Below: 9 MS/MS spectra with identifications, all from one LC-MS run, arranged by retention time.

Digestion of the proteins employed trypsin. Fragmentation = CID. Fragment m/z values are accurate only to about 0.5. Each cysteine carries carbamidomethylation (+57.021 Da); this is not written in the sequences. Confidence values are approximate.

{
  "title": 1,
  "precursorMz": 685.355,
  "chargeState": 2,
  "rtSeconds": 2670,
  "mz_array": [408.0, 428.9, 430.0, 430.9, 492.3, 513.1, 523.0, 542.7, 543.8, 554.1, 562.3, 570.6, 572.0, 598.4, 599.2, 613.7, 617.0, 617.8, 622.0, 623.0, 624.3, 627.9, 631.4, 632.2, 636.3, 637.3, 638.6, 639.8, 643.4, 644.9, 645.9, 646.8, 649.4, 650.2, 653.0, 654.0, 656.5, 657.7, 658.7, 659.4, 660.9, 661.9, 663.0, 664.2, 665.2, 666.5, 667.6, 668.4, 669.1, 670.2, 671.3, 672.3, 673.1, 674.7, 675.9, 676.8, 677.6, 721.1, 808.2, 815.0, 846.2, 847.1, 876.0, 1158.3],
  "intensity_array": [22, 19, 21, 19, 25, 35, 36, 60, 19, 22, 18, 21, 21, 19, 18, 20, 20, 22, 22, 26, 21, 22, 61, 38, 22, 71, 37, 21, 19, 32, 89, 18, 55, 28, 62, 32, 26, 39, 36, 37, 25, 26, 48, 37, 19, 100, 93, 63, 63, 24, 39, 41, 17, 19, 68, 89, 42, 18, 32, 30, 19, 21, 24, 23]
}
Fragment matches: 408.0 [y3], 523.0 [y4], 808.2 [y7], 562.3 [b5], 649.4 [b6], 650.2 [b6 M+1]
Sequences that fit:
#1 IVTTFSVVDNM[Oxidation]K	good
Modifications: oxidation on M11 | Formula: C60H100N14O20S | Observed mass: 1368.695 Da

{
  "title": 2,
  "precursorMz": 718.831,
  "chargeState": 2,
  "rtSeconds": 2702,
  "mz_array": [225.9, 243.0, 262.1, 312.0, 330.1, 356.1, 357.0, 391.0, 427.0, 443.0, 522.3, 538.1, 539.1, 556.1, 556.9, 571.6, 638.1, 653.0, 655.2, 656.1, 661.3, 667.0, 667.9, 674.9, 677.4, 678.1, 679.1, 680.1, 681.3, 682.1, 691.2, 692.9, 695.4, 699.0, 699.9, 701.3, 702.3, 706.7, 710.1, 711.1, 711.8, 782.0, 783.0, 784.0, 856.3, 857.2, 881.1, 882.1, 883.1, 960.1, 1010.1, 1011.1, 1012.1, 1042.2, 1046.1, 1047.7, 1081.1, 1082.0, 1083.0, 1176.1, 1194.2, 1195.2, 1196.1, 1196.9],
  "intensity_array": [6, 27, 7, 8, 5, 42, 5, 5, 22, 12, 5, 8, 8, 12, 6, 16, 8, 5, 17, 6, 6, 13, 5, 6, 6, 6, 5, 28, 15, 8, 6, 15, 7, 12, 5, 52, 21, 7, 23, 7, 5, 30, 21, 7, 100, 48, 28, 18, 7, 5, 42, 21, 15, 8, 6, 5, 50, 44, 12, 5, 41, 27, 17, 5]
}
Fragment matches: 262.1 [y2], 391.0 [y3], 667.0 [y5], 782.0 [y6], 881.1 [y7], 1010.1 [y8], 1081.1 [y9], 1194.2 [y10], 243.0 [b2], 356.1 [b3], 427.0 [b4], 556.1 [b5], 655.2 [b6], 1046.1 [b9], 225.9 [b2-NH3], 638.1 [b6-NH3], 538.1 [y4 or b5-H2O], 357.0 [b3 M+1], 656.1 [b6 M+1], 667.9 [y5 M+1], 882.1 [y7 M+1], 1011.1 [y8 M+1], 1195.2 [y10 M+1]
Sequences that fit:
#1 NQLAEVDEFEDK	firm
Modifications: none | Formula: C61H93N15O25 | Observed mass: 1435.647 Da

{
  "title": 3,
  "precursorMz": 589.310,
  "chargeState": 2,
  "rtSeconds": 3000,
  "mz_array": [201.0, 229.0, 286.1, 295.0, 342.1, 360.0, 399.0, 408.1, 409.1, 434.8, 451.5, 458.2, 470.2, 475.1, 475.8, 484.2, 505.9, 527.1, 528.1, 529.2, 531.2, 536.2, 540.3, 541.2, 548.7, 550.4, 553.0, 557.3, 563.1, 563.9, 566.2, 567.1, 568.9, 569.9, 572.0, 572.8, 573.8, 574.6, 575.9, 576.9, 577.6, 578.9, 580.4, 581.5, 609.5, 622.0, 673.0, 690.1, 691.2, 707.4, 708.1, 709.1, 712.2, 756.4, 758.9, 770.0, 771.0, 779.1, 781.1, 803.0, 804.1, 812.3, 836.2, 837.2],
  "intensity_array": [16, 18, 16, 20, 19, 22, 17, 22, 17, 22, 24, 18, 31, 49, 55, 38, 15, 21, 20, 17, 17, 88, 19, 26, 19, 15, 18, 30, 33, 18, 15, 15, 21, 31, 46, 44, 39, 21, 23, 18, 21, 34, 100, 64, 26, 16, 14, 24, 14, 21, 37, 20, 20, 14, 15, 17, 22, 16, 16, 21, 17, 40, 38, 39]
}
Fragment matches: 708.1 [y6], 779.1 [y7], 836.2 [y8], 475.1 [y9²⁺], 229.0 [b2], 342.1 [b3], 399.0 [b4], 470.2 [b5], 557.3 [b6], 201.0 [a2], 580.4 [p-H2O²⁺], 709.1 [y6 M+1]
Sequences that fit:
#1 DLLGASDPYVK	firm
Modifications: none | Formula: C53H84N12O18 | Observed mass: 1176.605 Da

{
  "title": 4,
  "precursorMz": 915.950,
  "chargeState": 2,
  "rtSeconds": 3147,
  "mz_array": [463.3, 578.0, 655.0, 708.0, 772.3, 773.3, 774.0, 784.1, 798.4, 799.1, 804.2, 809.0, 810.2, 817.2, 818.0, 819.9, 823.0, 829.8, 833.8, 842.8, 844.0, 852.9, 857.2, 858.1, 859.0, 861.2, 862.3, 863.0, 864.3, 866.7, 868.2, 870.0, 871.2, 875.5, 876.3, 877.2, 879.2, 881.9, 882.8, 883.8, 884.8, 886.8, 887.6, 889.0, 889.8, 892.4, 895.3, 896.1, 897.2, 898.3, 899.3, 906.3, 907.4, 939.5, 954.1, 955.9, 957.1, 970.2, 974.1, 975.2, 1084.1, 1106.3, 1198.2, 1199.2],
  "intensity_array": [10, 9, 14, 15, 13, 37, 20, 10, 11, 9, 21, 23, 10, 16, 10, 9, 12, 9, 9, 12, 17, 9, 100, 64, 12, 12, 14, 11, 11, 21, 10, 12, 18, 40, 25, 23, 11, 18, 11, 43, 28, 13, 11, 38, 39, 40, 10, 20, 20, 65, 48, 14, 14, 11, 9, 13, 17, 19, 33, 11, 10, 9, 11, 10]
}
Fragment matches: 857.2 [y7], 970.2 [y8], 1084.1 [y9], 1198.2 [y10], 861.2 [b8], 974.1 [b9], 957.1 [b9-NH3], 858.1 [y7 M+1], 975.2 [b9 M+1]
Sequences that fit:
#1 SM[Oxidation]LGDLNNLPQEDQLK	good
Modifications: oxidation on M2 | Formula: C76H127N21O29S | Observed mass: 1829.885 Da

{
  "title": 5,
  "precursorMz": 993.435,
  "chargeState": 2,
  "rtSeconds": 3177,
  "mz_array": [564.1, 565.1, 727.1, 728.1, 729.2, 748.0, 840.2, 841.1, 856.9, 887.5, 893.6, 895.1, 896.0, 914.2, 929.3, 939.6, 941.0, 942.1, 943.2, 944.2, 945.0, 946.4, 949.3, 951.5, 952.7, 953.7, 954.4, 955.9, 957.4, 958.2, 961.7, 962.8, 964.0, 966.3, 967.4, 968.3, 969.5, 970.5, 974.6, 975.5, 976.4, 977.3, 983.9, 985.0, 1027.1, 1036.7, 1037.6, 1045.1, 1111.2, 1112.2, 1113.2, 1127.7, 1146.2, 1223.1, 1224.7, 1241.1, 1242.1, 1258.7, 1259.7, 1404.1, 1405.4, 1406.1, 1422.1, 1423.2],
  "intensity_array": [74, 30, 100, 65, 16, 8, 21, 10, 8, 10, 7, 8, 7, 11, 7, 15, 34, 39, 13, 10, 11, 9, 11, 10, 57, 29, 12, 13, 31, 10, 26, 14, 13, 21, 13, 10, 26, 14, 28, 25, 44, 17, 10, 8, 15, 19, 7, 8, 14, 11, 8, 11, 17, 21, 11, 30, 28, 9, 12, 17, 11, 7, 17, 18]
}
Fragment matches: 564.1 [y4], 727.1 [y5], 840.2 [y6], 941.0 [y7], 929.3 [y16²⁺], 1045.1 [b10], 1146.2 [b11], 856.9 [b8-H2O], 914.2 [b9-H2O], 1027.1 [b10-H2O], 565.1 [y4 M+1], 841.1 [y6 M+1]
Sequences that fit:
#1 EGEGEDEEGLTIYPYER	good
Modifications: none | Formula: C85H124N20O35 | Observed mass: 1984.855 Da

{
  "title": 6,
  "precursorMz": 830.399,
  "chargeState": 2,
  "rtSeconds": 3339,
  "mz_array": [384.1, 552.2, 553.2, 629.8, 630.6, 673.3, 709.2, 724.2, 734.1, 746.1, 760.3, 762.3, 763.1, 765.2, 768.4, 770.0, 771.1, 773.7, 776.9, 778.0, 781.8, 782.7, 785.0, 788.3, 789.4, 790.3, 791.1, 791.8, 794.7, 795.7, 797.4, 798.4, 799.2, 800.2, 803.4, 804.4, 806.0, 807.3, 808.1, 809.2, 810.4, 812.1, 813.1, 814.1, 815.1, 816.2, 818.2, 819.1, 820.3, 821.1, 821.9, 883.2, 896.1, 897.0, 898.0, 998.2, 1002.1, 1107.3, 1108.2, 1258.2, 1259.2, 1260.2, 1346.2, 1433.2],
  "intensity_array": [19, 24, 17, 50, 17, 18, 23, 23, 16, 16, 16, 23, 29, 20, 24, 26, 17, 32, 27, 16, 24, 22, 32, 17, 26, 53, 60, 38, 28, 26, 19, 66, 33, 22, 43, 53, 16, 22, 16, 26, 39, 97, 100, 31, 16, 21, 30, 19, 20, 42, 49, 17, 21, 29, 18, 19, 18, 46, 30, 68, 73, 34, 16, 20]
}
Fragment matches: 552.2 [y4], 998.2 [y8], 629.8 [y10²⁺], 673.3 [y11²⁺], 384.1 [b4-H2O], 760.3 [b7-NH3], 821.1 [p-H2O²⁺]
Sequences that fit:
#1 INSSPYDIM[Oxidation]AELYK	firm
Modifications: oxidation on M9 | Formula: C74H114N16O25S | Observed mass: 1658.783 Da

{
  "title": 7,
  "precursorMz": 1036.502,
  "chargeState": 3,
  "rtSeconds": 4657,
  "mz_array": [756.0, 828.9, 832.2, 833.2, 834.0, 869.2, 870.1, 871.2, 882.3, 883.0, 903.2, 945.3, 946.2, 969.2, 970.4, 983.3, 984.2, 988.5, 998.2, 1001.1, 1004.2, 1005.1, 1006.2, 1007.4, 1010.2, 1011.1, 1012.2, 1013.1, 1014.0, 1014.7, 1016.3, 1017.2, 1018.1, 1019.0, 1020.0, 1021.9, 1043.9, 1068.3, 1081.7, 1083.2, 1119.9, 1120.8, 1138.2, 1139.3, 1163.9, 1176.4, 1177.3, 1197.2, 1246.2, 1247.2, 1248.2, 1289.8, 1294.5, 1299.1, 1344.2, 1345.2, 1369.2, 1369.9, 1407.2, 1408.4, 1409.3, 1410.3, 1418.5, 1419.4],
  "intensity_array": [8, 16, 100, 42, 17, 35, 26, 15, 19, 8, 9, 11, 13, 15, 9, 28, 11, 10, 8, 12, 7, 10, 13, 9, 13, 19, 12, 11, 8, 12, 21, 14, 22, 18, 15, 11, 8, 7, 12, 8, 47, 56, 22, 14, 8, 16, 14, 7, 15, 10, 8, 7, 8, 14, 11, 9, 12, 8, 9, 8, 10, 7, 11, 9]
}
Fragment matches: 832.2 [y7], 1119.9 [y19²⁺], 869.2 [b8], 833.2 [y7 M+1]
Sequences that fit:
#1 LEEGDLVICPAM[Oxidation]PVAEYCVLPSNYVPR	good
Modifications: oxidation on M12 | Formula: C137H215N33O43S3 | Observed mass: 3106.484 Da

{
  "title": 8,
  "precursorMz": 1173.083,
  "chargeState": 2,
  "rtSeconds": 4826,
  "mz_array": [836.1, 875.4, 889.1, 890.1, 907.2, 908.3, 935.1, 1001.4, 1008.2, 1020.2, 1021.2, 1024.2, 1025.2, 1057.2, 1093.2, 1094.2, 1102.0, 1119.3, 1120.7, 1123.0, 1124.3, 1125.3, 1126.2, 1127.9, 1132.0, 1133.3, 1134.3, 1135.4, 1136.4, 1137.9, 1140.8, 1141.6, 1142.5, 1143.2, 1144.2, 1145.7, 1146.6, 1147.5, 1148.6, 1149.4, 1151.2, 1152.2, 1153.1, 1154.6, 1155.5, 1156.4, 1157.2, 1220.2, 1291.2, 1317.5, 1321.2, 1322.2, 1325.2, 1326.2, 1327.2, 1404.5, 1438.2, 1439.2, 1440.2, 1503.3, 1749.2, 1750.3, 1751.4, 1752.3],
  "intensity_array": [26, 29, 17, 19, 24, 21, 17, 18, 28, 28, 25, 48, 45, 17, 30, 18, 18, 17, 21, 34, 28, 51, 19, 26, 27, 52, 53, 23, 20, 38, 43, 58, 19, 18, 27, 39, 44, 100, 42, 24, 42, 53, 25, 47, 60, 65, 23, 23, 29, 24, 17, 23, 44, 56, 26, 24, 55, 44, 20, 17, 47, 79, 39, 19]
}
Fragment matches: 836.1 [y6], 1024.2 [y8], 1325.2 [y11], 1438.2 [y12], 875.4 [y15²⁺], 1144.2 [y19²⁺], 907.2 [b8], 1020.2 [b9], 1220.2 [y10-H2O], 889.1 [b8-H2O], 1439.2 [y12 M+1]
Sequences that fit:
#1 GYFVEPTIISDVSTSM[Oxidation]QIWR	good
Modifications: oxidation on M16 | Formula: C106H161N25O33S | Observed mass: 2344.151 Da

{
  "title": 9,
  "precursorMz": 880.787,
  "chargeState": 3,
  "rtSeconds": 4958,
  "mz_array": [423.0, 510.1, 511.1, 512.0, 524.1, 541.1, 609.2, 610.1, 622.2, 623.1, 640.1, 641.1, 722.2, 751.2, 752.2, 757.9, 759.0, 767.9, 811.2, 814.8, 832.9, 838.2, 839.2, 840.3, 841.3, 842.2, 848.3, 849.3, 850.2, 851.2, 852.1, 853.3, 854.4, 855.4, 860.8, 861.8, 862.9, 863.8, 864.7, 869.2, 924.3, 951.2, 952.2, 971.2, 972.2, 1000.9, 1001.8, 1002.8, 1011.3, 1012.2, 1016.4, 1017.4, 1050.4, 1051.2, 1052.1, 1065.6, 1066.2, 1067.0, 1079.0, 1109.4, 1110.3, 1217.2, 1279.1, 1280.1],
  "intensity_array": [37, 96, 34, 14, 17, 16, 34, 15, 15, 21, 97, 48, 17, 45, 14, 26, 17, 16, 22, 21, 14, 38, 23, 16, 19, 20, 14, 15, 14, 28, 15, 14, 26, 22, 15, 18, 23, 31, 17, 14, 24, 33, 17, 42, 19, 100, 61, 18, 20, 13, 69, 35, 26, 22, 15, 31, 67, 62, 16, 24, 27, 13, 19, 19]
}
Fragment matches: 423.0 [y3], 510.1 [y4], 609.2 [y5], 722.2 [y6], 851.2 [y7], 1000.9 [y17²⁺], 1050.4 [y18²⁺], 541.1 [b5], 640.1 [b6], 1016.4 [b18²⁺], 1066.2 [b19²⁺], 1109.4 [b20²⁺], 524.1 [b5-NH3], 511.1 [y4 M+1], 610.1 [y5 M+1], 641.1 [b6 M+1], 852.1 [y7 M+1]
Sequences that fit:
#1 QELAVVPPNSTVYYEVELVSFEK	good
Modifications: none | Formula: C122H186N26O39 | Observed mass: 2639.339 Da